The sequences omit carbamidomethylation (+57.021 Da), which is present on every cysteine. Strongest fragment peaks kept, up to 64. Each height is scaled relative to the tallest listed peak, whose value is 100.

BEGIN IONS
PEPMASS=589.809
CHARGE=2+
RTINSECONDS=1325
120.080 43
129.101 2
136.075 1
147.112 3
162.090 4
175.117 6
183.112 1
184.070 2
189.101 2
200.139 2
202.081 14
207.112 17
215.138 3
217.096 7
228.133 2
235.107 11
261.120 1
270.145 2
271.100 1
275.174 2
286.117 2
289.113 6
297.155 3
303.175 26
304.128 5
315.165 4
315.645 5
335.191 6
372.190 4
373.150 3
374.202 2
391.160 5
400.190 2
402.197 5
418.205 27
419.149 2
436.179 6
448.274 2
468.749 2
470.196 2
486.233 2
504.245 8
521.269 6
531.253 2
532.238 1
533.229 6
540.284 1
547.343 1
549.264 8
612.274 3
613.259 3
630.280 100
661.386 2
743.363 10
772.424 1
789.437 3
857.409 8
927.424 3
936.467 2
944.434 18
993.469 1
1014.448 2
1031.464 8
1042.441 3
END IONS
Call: ELM[+15.9949]QNVISTK 0.90
PTMs: oxidation on M3
Matched intensity: 6%
Cleavages seen: 7 of 9
From protein: CCR4-NOT transcription complex subunit let-711 (let-711, Q20937)
Position in protein: 1867-1876
Observed mass: 1177.603 Da
Stretches of unproven order: E1-L2, S8-T9
Fragment matches:
335.191,y3
147.112,y1
215.138,a2
789.437,y7
448.274,y4
661.386,y6
129.101,y1-18
468.749,y8^2
936.467,y8
547.343,y5
772.424,y7-17

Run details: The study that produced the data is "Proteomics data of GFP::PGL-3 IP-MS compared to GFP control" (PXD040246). Sample origin: Caenorhabditis elegans. Sample conditions: material: embryos; treatment: heat stress (26 °C); extract: GFP-Trap immunoprecipitation. Proteins were subjected to digestion with trypsin. The instrument was Orbitrap Exploris 480, and the fragmentation method was HCD.